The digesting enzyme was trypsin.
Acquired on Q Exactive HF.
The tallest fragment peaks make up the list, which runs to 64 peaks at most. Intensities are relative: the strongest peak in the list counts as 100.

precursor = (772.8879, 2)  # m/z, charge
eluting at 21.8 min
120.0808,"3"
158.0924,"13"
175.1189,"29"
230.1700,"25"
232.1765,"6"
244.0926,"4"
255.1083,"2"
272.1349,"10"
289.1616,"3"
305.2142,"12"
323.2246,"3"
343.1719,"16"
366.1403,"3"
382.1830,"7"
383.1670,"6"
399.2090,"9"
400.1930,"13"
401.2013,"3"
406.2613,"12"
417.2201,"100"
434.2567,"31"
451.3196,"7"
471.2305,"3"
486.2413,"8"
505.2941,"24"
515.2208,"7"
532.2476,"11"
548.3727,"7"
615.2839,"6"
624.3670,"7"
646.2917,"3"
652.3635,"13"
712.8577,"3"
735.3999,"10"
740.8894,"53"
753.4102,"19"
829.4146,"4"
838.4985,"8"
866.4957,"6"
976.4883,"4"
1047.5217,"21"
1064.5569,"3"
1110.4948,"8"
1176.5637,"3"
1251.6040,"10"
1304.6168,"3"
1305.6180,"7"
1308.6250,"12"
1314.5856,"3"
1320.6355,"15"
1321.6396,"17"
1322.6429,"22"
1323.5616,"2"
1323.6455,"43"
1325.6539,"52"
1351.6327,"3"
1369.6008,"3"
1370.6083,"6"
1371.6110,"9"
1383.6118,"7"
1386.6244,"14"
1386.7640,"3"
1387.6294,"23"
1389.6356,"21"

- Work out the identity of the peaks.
  y3 = 417.22 | parent-CH4SO^2 = 740.89 | b1 = 434.26 | y1 = 175.12 | b2 = 505.29 | y9-CH4SO = 1047.52 | b4 = 753.41 | b3 = 652.36 | y3-NH3 = 400.19 | y1-NH3 = 158.09 | cleaved tag = 305.21 | a1 = 406.26 | y4 = 532.25 | y2-NH3 = 272.13 | b4-H2O = 735.40 | y3-H2O = 399.21 | a5 = 838.50 | y4-NH3 = 515.22 | a3 = 624.37 | y5-CH4SO = 615.28 | b5 = 866.50 | y8-CH4SO = 976.49 | y7-CH4SO = 829.41 | b7-CH4SO = 1064.56 | y2 = 289.16 | imm(F) = 120.08

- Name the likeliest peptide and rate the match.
  [TMTpro]-EAFTIM[Oxidation]DQNR
Chance of being right: 0.99

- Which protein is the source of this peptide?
  Myosin regulatory light chain 2, ventricular/cardiac muscle isoform (Myl2, P51667), residues 31 to 40 (shared; other genes: 1).

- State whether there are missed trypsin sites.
  None present.